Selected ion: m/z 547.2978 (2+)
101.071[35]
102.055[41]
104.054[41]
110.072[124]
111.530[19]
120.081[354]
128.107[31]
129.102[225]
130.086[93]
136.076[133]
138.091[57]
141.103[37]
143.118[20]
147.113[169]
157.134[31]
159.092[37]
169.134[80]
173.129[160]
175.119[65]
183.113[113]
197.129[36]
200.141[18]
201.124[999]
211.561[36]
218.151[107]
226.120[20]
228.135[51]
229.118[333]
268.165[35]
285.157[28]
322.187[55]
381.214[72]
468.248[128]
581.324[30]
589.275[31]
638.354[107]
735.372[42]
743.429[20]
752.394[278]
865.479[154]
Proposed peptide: DLLNGLSYAK (confidence 99%)
Modifications: none
Monoisotopic mass: 1092.5815 Da
Mass error: -0.4 ppm
Bonds covered: 7 of 9
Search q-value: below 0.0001
Source protein: 5-methyltetrahydropteroyltriglutamate--homocysteine methyltransferase (metE, P80877)
Organism: Bacillus subtilis
Precursor neutral mass: 1092.581 Da
Peak annotations: y1-H2O 129.102 | y1-NH3 130.086 | imm(Y) 136.076 | y1 147.113 | y2-H2O 200.141 | a2 201.124 | y2 218.151 | int LN 228.135 | b2 229.118 | int LNG 285.157 | y3 381.214 | y4 468.248 | y6 638.354 | y7-NH3 735.372 | y7 752.394 | y8 865.479

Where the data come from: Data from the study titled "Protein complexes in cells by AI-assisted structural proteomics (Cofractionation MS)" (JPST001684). Source species: Bacillus subtilis subsp. subtilis str. 168. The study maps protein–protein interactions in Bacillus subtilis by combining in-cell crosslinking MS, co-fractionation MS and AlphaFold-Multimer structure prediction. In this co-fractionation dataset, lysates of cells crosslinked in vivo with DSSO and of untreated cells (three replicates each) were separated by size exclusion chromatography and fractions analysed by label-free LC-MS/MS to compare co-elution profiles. The protein sample was treated with trypsin for digestion. Acquisition was done on Q Exactive.